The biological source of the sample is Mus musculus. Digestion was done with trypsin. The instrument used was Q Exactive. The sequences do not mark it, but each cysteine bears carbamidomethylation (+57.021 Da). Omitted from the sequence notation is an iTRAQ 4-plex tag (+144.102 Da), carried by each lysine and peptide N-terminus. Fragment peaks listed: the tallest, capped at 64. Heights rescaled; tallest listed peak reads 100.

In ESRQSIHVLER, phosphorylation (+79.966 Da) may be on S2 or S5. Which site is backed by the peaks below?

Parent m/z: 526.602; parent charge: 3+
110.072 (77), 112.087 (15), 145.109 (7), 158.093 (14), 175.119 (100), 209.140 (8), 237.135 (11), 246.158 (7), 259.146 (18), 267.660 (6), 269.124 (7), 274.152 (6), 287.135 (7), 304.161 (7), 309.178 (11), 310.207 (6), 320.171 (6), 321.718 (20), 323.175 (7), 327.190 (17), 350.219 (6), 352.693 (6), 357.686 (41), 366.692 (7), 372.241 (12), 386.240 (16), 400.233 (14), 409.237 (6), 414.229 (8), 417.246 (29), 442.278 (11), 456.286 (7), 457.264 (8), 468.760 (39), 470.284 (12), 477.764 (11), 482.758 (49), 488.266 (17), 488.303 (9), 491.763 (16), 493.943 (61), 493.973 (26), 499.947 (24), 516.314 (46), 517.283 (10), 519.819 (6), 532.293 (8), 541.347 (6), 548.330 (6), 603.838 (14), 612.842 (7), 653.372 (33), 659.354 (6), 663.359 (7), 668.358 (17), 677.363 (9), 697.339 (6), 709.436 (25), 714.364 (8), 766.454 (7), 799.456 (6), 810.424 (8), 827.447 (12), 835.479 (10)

The location is S5: ESRQS[+79.9663]IHVLER. The evidence from b(3)(2+) at 259.146, b(4)(2+) at 323.175 and b(3) at 517.283 fits S5 and not S2.

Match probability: 0.99
Fragment ions: y(1) = 175.119 | H immonium = 110.072 | precursor-H3PO4(3+) = 493.943 | b(7)-H3PO4(2+) = 482.758 | y(4) = 516.314 | b(5)-H3PO4(2+) = 357.686 | y(5) = 653.372 | y(3) = 417.246 | b(3)(2+) = 259.146 | y(5)(2+) = 327.190 | R-NH3 immonium = 112.087 | y(10)-H3PO4(2+) = 603.838 | y(1)-NH3 = 158.093 | b(6)-H3PO4 = 827.447 | HV internal = 237.135 | b(3) = 517.283 | y(7)-H3PO4 = 835.479 | HV-CO internal = 209.140 | b(8)-H3PO4(2+) = 532.293 | b(6)-H3PO4(2+) = 414.229 | b(5)-H3PO4 = 714.364 | y(2) = 304.161 | y(6) = 766.454 | b(4)(2+) = 323.175 | tag ion = 145.109 | y(2)-NH3 = 287.135 | a(1) = 246.158 | IHV internal = 350.219 | b(1) = 274.152